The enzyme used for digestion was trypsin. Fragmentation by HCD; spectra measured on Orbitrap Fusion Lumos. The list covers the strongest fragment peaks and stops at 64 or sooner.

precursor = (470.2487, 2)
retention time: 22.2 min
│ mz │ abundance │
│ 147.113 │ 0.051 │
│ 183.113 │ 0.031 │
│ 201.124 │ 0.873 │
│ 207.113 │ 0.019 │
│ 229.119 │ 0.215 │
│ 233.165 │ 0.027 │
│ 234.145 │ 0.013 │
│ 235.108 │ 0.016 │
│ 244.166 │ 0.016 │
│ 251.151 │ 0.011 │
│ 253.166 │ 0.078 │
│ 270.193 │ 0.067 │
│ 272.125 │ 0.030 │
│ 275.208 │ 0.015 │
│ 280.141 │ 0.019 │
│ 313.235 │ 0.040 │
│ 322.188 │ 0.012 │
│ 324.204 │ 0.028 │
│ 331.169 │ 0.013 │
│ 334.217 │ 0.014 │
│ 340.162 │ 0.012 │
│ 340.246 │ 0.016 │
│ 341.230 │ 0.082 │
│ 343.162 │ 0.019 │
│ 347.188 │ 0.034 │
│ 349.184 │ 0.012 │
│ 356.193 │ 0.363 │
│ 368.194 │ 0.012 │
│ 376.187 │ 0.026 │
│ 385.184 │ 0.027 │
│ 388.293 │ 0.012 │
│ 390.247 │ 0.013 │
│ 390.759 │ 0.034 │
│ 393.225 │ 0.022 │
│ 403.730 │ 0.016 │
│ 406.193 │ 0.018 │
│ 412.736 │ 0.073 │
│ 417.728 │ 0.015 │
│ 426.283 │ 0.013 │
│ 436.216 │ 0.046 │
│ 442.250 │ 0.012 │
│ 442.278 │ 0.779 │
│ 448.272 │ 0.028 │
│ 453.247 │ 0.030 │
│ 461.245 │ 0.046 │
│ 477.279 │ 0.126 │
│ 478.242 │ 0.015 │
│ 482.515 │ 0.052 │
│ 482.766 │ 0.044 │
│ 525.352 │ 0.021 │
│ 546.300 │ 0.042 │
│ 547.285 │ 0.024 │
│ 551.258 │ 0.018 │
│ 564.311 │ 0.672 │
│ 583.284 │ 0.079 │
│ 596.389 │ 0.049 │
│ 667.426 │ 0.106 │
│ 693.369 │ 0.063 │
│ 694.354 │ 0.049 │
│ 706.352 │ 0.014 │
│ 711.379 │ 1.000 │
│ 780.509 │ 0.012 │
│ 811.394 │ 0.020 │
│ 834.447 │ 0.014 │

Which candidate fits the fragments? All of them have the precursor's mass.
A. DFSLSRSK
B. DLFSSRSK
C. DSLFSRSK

B

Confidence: secure, 99%
Annotated peaks: y1 (147.113) | a2 (201.124) | internal FS-CO (207.113) | b2 (229.119) | y2 (234.145) | internal FS (235.108) | y6-H2O++ (347.188) | y6++ (356.193) | b3 (376.187) | y3 (390.247) | y7-H2O++ (403.730) | y7++ (412.736) | precursor-H2O++ (461.245) | y4 (477.279) | internal FSSR (478.242) | y5-H2O (546.300) | y5-NH3 (547.285) | y5 (564.311) | y6-H2O (693.369) | y6-NH3 (694.354) | b6 (706.352) | y6 (711.379)